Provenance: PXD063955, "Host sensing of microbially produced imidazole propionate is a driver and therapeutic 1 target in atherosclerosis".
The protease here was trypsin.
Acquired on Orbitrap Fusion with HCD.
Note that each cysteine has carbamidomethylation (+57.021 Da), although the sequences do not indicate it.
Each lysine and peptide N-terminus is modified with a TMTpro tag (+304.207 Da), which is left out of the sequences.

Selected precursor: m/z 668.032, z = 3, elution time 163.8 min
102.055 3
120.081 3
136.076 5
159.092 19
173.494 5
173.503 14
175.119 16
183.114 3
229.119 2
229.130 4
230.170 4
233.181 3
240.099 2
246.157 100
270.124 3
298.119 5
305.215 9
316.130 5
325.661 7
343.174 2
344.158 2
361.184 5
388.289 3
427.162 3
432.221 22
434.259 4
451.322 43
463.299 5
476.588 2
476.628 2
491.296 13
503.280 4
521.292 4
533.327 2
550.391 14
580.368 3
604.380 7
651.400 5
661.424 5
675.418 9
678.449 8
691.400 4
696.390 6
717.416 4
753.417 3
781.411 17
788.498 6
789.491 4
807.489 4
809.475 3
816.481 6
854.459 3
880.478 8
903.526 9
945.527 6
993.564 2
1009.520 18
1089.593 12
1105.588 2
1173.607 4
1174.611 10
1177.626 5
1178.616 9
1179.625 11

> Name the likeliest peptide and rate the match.
1) ESM(+15.99)LVEWEQVK (confident, 99%)

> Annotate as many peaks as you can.
y1+ (451.322) | y2+ (550.391) | y3+ (678.449) | y4+ (807.489) | y5+ (993.564) | b1+ (434.259) | b2+ (521.292) | b4+ (781.411) | b5+ (880.478) | b6+ (1009.520) | y3-NH3+ (661.424) | y6-NH3+ (1105.588) | b2-H2O+ (503.280) | b4-CH4SO+ (717.416) | b5-CH4SO+ (816.481) | b6-CH4SO+ (945.527) | a4+ (753.417) | imm. E (102.055) | imm. W (159.092) | whole tag (305.215)

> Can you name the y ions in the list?
y1, y2, y3, y4 and y5.

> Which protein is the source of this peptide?
Nuclear pore complex protein Nup93 (Nup93, Q8BJ71), residues 131 to 141.